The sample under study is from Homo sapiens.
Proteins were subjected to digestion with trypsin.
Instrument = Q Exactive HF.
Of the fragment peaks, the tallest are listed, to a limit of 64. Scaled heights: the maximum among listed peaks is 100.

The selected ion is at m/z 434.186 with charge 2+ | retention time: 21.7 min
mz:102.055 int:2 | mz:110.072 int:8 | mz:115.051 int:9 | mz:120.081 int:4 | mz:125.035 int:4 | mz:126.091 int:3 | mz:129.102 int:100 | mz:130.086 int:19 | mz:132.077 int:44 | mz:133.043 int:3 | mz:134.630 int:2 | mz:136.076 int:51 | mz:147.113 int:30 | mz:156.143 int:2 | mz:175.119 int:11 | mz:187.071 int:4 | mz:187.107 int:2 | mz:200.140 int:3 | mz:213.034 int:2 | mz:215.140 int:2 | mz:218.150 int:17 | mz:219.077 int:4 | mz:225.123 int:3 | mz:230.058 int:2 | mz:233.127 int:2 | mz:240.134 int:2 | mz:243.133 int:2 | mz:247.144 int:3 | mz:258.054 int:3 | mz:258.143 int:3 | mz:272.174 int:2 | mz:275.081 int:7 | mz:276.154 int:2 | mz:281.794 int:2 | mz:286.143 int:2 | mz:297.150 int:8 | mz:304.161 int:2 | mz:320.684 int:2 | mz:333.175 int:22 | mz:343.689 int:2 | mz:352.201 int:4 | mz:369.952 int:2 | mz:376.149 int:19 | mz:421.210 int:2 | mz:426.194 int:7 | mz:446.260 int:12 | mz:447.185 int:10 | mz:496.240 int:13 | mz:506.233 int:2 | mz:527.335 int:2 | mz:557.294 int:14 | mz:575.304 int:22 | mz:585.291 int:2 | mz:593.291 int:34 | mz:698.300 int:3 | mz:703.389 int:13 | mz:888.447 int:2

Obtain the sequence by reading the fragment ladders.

The precursor has m/z 434.186 and charge 2+, which gives a neutral mass of 866.357 Da.

The y-ion series, read from the C-terminus, with a start of 19.018 (water plus a proton):
y1 147.113: +128.095 = K
y2 218.150: +71.037 = A
y3 333.175: +115.025 = D
y4 496.240: +163.065 = Y
y5 593.291: +97.051 = P
Step from the last y ion to MH+: 274.07 = a mass that would fit C(+57.02) + N

From these steps alone: [274.07 Da]PYDAK.

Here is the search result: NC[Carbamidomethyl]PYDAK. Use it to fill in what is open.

274.07 Da is NC[Carbamidomethyl], whose residues add up to 274.074.
Its calculated mass is 866.359 Da, and the precursor gives 866.357.

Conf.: 0.99
Explained peaks: 147.113 -> y(1), 218.150 -> y(2), 333.175 -> y(3), 496.240 -> y(4), 593.291 -> y(5), 297.150 -> y(5)²⁺, 275.081 -> b(2), 129.102 -> y(1)-H2O, 130.086 -> y(1)-NH3, 200.140 -> y(2)-H2O, 258.054 -> b(2)-NH3, 376.149 -> int(PYD), 447.185 -> int(PYDA), 133.043 -> Imm-C(cam), 136.076 -> Imm-Y